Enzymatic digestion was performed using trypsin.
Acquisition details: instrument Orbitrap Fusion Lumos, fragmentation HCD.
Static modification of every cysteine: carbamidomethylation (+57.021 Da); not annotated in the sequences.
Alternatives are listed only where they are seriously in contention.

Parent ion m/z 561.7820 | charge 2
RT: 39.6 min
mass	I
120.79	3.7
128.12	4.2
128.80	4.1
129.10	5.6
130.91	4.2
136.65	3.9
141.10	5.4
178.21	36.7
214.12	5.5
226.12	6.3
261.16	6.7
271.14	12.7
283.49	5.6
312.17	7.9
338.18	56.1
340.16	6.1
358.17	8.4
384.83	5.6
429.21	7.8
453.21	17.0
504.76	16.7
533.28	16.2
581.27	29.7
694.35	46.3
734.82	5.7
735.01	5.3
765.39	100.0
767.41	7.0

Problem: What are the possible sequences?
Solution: DK(gg)ALQDYR (confidence 0.99)

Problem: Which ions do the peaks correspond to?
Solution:
338.18 y(2) +YR
453.21 y(3) +D
581.27 y(4) +Q
694.35 y(5) +L
765.39 y(6) +A
358.17 b(2) +DK(gg)
429.21 b(3) +A

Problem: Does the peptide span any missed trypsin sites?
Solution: None were missed.

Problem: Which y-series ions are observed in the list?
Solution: y2, y3, y4, y5 and y6.

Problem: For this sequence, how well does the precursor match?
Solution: Against the calculated m/z of 561.7805, the error is +2.6 ppm.